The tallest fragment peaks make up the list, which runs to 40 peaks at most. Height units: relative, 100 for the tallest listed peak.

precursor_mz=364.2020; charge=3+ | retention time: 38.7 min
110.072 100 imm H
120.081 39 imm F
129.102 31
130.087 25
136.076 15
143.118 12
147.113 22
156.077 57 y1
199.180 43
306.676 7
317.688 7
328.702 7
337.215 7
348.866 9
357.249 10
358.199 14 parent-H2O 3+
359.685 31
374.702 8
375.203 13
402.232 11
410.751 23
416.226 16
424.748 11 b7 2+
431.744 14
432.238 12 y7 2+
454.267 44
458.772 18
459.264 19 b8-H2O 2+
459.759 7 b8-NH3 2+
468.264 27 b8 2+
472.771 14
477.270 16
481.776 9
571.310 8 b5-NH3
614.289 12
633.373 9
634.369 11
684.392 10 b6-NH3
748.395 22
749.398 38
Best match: ARFRGIFSH 90%
Modifications: none; Elemental formula: C50H75N17O11; Precursor error: +0.9 ppm; Backbone bonds with an ion: 3 of 8; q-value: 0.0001; Organism: Mus musculus; Measured neutral mass: 1089.584 Da; Stretches of unproven order: A1-R2, F3-F7

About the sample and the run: Material from Mus musculus was analysed. Recorded for this sample: strain: C57BL/10J; extract: SDS lysate, MED FASP LysC and trypsin digest. Proteolysis was carried out with trypsin. Mass spectrometer: Q Exactive HF. Fragmentation method: HCD.